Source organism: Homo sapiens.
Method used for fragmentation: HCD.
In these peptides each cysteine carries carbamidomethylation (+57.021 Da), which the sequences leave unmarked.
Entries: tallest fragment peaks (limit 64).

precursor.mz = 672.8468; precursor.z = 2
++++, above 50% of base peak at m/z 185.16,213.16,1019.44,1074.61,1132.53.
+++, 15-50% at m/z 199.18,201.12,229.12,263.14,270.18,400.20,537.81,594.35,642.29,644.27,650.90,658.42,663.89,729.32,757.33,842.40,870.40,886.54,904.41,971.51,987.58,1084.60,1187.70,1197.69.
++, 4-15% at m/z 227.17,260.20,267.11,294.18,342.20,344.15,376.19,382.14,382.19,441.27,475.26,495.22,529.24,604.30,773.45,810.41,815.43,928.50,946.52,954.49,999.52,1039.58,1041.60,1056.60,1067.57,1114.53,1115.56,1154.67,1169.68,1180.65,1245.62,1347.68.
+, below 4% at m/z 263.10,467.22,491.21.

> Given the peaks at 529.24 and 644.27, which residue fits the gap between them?
The observed gap, 115.03, agrees with the residue mass of aspartate (D), 115.03.

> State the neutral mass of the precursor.
The neutral mass is 1343.679 Da, from (m/z − 1.00728) × 2.

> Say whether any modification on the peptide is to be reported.
Yes, as follows: deamidation on Q8.

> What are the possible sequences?
VLLDFLDQ(+0.98)HPF (99%)

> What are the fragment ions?
263.14: y2
400.20: y3
529.24: y4
644.27: y5
904.41: y7
1019.44: y8
1132.53: y9
1245.62: y10
213.16: b2
441.27: b4
382.19: y3-18
1114.53: y9-18
185.16: a2
342.20: int. LLD
376.19: int. LDF
382.14: int. DQ(+0.98)H
491.21: int. DFLD
495.22: int. LDQ(+0.98)H

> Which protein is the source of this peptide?
Importin-11 (IPO11, Q9UI26), residues 276 to 286.

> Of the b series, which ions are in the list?
b2 and b4.

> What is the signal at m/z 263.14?
The peak at m/z 263.14 belongs to y2, i.e. the last 2 residues (PF), charge 1+.

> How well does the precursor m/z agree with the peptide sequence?
By calculation the m/z is 672.8454, which means an error of +2.2 ppm.